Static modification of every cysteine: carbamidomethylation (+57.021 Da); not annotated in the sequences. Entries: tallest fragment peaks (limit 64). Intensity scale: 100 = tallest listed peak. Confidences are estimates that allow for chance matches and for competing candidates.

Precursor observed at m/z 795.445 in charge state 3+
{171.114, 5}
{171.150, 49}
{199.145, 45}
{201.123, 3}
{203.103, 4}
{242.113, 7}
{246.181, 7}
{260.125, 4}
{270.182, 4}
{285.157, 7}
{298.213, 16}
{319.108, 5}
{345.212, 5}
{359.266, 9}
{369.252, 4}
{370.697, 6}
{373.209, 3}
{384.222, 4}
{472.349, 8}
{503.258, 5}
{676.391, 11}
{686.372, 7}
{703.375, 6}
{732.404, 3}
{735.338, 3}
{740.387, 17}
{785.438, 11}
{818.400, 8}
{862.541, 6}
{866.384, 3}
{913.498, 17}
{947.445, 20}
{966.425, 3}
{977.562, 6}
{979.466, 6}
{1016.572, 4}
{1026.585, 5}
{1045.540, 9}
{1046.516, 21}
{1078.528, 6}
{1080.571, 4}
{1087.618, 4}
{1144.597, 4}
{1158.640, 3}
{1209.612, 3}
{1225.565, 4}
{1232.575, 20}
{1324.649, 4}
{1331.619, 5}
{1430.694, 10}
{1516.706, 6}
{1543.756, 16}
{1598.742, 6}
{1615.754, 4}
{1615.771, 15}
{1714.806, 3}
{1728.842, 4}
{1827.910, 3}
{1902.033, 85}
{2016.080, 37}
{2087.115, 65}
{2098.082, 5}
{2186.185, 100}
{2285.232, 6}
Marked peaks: y2+ at 246.181 | y3+ at 359.266 | y4+ at 472.349 | y7+ at 862.541 | y8+ at 977.562 | y16+ at 1902.033 | y17+ at 2016.080 | y18+ at 2087.115 | y19+ at 2186.185 | b2+ at 199.145 | b3+ at 298.213 | b4+ at 369.252 | a2+ at 171.150 | int. VA at 171.114 | int. TV at 201.123 | int. VVA at 270.182 | int. VAN at 285.157 | int. VVAN at 384.222
Sequence: VVVANPNLDRETVDQYVLLVK - 99%
Modifications: none
Formula: C107H178N28O33
Monoisotopic mass: 2383.3111 Da
Intensity explained: 58%
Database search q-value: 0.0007
Source protein: Desmoglein-2.1 (dsg2.1, H2EQR6)
Neutral mass: 2383.313 Da

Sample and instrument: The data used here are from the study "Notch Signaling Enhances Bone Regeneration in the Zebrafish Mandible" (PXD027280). The sample was taken from Danio rerio. Experimental condition: material: regenerating mandible tissue. Protease for the digest: trypsin. The mass spectrometer used for acquisition was Q Exactive HF. Charge deconvolution was applied to those fragments whose charge was readable.